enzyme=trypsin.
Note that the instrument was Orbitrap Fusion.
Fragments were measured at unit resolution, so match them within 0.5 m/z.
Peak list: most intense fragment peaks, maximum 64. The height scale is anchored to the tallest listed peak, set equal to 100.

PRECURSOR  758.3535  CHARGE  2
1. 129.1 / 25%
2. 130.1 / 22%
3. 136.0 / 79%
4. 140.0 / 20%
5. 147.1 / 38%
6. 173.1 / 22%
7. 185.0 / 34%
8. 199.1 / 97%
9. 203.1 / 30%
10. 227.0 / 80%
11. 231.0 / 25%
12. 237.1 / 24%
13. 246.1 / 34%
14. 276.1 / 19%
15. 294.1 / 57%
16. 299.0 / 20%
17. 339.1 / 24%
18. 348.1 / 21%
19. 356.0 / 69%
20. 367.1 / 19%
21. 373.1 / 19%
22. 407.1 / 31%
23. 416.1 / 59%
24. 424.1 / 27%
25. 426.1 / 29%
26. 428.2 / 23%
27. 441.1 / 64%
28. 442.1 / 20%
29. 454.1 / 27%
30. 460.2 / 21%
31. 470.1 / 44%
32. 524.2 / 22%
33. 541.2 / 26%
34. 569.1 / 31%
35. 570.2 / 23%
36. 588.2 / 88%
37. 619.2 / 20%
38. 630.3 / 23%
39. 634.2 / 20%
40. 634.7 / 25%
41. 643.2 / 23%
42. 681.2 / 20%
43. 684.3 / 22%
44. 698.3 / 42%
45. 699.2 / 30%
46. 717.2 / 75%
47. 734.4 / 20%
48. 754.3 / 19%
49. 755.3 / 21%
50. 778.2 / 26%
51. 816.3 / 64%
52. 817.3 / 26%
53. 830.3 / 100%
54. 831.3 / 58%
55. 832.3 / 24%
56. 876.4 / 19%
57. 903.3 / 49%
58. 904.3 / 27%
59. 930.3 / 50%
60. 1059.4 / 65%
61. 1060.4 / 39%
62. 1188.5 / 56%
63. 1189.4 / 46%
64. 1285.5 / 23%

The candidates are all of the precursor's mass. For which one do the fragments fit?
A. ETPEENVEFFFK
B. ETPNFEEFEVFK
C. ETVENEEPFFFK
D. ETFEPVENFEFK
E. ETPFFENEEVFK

Answer: A
The counts of b and y ions that match are 12 for A, 7 for B, 8 for C, 9 for D and 6 for E.

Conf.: 0.99
Peak assignments: 129.1 = y1-H2O; 147.1 = y1; 203.1 = a2; 231.0 = b2; 276.1 = y2-H2O; 294.1 = y2; 424.1 = y3-NH3; 441.1 = y3; 442.1 = y3+i; 588.2 = y4; 634.2 = y10-H2O²⁺; 643.2 = y10²⁺; 717.2 = y5; 816.3 = y6; 817.3 = y6+i; 930.3 = y7; 1059.4 = y8; 1060.4 = y8+i; 1188.5 = y9; 1189.4 = y9+i; 1285.5 = y10